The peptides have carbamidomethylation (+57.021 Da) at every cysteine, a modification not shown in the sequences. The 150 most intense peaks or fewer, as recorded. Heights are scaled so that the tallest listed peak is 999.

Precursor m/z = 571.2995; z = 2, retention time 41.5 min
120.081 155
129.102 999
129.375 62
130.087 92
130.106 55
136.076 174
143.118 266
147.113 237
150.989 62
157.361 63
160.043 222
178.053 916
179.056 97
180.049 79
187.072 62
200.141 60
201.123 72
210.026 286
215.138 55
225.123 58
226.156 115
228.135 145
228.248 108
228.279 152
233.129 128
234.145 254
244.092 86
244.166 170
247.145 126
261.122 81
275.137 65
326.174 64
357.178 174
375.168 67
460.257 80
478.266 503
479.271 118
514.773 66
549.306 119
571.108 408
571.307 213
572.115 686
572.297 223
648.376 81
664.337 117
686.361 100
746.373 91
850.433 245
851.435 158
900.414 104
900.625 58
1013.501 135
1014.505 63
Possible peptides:
  KYSDVAPFSK	99%
Chemical formula: C53H80N12O16
Theoretical neutral mass: 1140.5815 Da
Mass error: +2.6 ppm
Share of listed intensity explained: 40%
Bonds covered: 7 of 9
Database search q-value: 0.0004
Neutral mass: 1140.584 Da
Peak annotations: 129.102 = y1-H2O, 478.266 = y4, 234.145 = y2, 850.433 = y8, 147.113 = y1, 136.076 = imm. Y, 851.435 = y8 M+1, 120.081 = imm. F, 1013.501 = y9, 549.306 = y5, 479.271 = y4 M+1, 664.337 = b6, 130.087 = y1-NH3, 746.373 = y7-NH3, 648.376 = y6, 460.257 = y4-H2O, 275.137 = b2-NH3, 1014.505 = y9 M+1, 130.106 = y1-H2O M+1

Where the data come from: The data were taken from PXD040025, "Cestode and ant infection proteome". Taxonomy: Temnothorax nylanderi. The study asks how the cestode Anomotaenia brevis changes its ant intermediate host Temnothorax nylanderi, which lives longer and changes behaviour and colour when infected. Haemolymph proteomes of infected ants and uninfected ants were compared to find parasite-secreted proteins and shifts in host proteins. The protease used was trypsin. For these measurements the instrument was Q Exactive HF and fragmentation was done by HCD.